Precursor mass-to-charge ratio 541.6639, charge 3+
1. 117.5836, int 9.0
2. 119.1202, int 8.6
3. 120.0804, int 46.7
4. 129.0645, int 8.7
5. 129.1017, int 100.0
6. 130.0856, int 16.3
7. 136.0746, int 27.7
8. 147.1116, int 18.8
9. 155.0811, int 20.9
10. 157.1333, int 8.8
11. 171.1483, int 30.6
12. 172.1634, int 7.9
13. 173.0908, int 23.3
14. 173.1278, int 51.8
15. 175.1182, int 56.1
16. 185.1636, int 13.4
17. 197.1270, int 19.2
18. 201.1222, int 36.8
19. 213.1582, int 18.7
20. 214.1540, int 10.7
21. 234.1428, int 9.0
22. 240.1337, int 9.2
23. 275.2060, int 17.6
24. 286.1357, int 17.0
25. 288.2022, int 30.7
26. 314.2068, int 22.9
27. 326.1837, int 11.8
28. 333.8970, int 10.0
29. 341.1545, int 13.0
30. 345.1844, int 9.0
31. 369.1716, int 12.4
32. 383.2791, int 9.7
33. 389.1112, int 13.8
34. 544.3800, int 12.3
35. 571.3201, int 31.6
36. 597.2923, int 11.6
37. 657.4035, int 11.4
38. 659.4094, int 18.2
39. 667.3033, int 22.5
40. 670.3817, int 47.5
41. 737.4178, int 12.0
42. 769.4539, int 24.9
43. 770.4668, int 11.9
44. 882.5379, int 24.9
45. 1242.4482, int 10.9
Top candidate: QILKPGDVIDVAVKK (confidence 90%)
Matched intensity: 20% | Species: Nitrospira moscoviensis
Ion assignments:
129.1017 y1-18
130.0856 y1-17
147.1116 y1
214.1540 a2
275.2060 y2
544.3800 y5
659.4094 y6
Probable second peptide in the scan: TVIVVGPELR [z=2] - y1 175.1182, b2 201.1222, y2 288.2022, b3 314.2068, y5 571.3201, y7 769.4539, y8 882.5379

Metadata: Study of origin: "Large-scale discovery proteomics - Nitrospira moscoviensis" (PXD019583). Organism: Nitrospira moscoviensis. Sample conditions: run type: fraction series; strain: M-1; genome: NZ_CP011801.1; material: cells; medium: NOB mineral salts medium with nitrite; setting: membrane bioreactor, steady state; extract: soluble protein fraction, high pH reversed-phase fractionated; fraction: high pH fraction 5. Digestion of the proteins employed trypsin. Instrument = Q Exactive.